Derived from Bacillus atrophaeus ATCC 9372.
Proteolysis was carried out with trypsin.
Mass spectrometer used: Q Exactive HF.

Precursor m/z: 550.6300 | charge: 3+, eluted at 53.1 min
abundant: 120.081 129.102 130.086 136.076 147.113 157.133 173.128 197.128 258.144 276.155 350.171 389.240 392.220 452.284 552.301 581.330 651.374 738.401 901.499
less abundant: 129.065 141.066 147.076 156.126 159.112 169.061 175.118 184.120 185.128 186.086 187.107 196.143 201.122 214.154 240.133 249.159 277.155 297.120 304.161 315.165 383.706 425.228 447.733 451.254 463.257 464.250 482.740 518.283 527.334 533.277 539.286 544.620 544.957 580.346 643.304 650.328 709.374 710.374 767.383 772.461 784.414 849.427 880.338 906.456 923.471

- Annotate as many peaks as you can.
  y1 147.113, y2 276.155, y3 389.240, y4 552.301, y5 651.374, y6 738.401, y8 923.471, b7 784.414, y1-H2O 129.102, y1-NH3 130.086, y2-H2O 258.144, y7-NH3 849.427, y7-NH3^2 425.228, y8-NH3 906.456, b4-NH3 452.284, b5-H2O 580.346, b5-NH3 581.330, b6-NH3 710.374, b7-NH3 767.383, b7-H2O^2 383.706, b8-H2O^2 447.733, a2 214.154, precursor-H2O^3 544.620, precursor-NH3^3 544.957, int SV-CO 159.112, int GQ 186.086, int SV 187.107, int YI-CO 249.159, int YI 277.155, int QSV 315.165, int SVY 350.171, int SVYI 463.257, Imm-Y 136.076

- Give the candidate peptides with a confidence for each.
  QIKVEEGQSVYIEK
Assignment confidence: very strong, 99%